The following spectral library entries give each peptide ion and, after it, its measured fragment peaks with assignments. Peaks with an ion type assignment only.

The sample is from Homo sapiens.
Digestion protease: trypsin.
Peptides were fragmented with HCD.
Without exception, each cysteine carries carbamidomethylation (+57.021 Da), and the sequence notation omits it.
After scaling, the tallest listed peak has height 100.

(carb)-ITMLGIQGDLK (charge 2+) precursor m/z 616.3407
101.071 <7>[Q immonium]  104.053 <14>[M immonium]  129.102 <70>[a1]  130.087 <9>[y1-NH3]  147.113 <17>[y1]  157.097 <52>[b1]
171.113 <6>[int. LG]  205.100 <12>[int. TM-CO]  233.096 <7>[int. TM]  240.134 <51>[b2-H2O]  258.145 <68>[b2]  260.197 <22>[y2]
301.115 <9>[int. QGD]  361.191 <5>[a3]  371.175 <36>[b3-H2O]  389.186 <26>[b3]  432.246 <19>[y4]  502.269 <7>[b4]
542.292 <6>[y5-H2O]  543.278 <12>[y5-NH3]  559.291 <8>[b5]  560.303 <17>[y5]  673.390 <13>[y6]  730.409 <100>[y7]
843.494 <45>[y8]  974.536 <17>[y9]  1075.582 <24>[y10]
Probability correct: 99%

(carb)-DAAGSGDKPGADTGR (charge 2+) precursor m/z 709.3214
175.119 <28>[y1]  226.118 <5>[int. PGA]  230.077 <39>[b2]  283.103 <4>[b3-H2O]  301.115 <20>[b3]  317.108 <4>[int. GSGD]
333.188 <62>[y3]  358.134 <7>[b4]  401.213 <13>[y8^2]  530.750 <4>[y11^2]  559.266 <14>[y12^2]  576.273 <9>[y6]
594.782 <20>[y13^2]  630.300 <34>[y14^2]  673.326 <100>[y7]  700.313 <7>[parent-H2O^2]  700.797 <42>[parent-NH3^2]  801.423 <21>[y8]
916.443 <4>[y9]  973.469 <19>[y10]  1060.500 <9>[y11]  1085.444 <8>[b12]  1117.526 <24>[y12]
Probability correct: 99%

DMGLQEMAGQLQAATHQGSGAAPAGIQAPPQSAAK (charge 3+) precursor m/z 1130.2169
242.149 <4>[int. LQ]  247.074 <12>[b2]  258.109 <8>[int. QE]  299.172 <6>[int. GLQ]  304.096 <45>[b3]  376.221 <5>[y4]
417.180 <13>[b4]  467.263 <4>[int. PAGIQ]  481.240 <4>[int. PPQSA]  538.302 <6>[int. PAGIQA]  545.240 <5>[b5]  552.277 <7>[int. PPQSAA]
601.334 <9>[y6]  618.340 <14>[y13^2]  674.281 <15>[b6]  680.375 <5>[y7-H2O]  698.383 <100>[y7]  769.421 <26>[y8]
805.321 <8>[b7]  876.356 <9>[b8]  880.454 <10>[y9-NH3]  897.480 <14>[y9]  1008.519 <5>[y22^2]  1010.560 <5>[y10]
1044.034 <6>[y23^2]  1061.443 <4>[b10]  1067.583 <16>[y11]  1099.553 <6>[y24-NH3^2]  1138.611 <5>[y12]  1164.610 <7>[y25^2]
1174.537 <5>[b11]  1235.675 <67>[y13]  1248.630 <6>[y27-NH3^2]  1257.152 <17>[y27^2]  1292.668 <15>[y28^2]  1306.712 <13>[y14]
1349.665 <9>[y29-NH3^2]  1358.190 <9>[y29^2]  1358.688 <17>[y29^2 isotope]  1434.780 <6>[y16]  1478.233 <5>[y31-NH3^2]  1578.826 <8>[y18]
1706.872 <5>[y19]  2153.999 <4>[b22]
Probability correct: 99%

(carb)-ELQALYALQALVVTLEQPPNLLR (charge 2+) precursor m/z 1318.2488
101.071 <2>[Q immonium]  136.076 <3>[Y immonium]  173.056 <5>[b1]  175.119 <7>[y1]  242.150 <4>[int. LQ]  286.139 <4>[b2]
288.204 <2>[y2]  313.187 <5>[int. LQA]  348.194 <1>[int. ALY]  371.193 <3>[int. LEQ]  396.188 <2>[b3-H2O]  414.198 <13>[b3]
467.225 <3>[b4-H2O]  485.235 <55>[b4]  580.310 <2>[b5-H2O]  598.320 <46>[b5]  612.386 <3>[y5]  692.410 <4>[y6-NH3]
709.435 <100>[y6]  761.382 <33>[b6]  820.472 <3>[y7-NH3]  832.420 <37>[b7]  837.495 <16>[y7]  945.505 <16>[b8]
948.527 <2>[y8-H2O]  966.537 <19>[y8]  1073.568 <2>[b9]  1079.621 <12>[y9]  1144.600 <43>[b10]  1180.669 <25>[y10]
1257.682 <7>[b11]  1279.738 <20>[y11]  1356.754 <4>[b12]  1378.808 <12>[y12]  1491.888 <8>[y13]  1562.926 <7>[y14]
1690.984 <4>[y15]  1804.084 <2>[y16]  1875.116 <2>[y17]
Probability correct: 99%

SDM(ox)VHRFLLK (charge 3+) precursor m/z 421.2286
110.071 <15>[H immonium]  120.080 <66>[F immonium]  129.102 <84>[y1-H2O]  130.086 <77>[y1-NH3]  147.112 <100>[y1]  175.071 <69>[a2]
203.066 <73>[b2]  237.133 <10>[int. VH]  260.197 <32>[y2]  263.069 <17>[int. DM(ox)]  338.731 <18>[y5^2]  350.103 <23>[b3]
371.670 <20>[b6^2]  392.218 <25>[y9^3]  399.895 <70>[parent-CH4SO^3]  407.258 <76>[y6^2]  415.234 <10>[parent-H2O^3]  415.560 <17>[parent-NH3^3]
436.202 <10>[b7-H2O^2]  445.202 <39>[b7^2]  456.792 <53>[y7^2]  498.311 <68>[y8-CH4SO^2]  501.750 <17>[b8^2]  530.308 <59>[y8^2]
555.822 <80>[y9-CH4SO^2]  558.296 <12>[b9^2]  578.824 <11>[y9-H2O^2]  579.319 <19>[y9-NH3^2]  587.823 <84>[y9^2]  676.453 <12>[y5]
813.506 <33>[y6]  912.596 <12>[y7]
Probability correct: 99%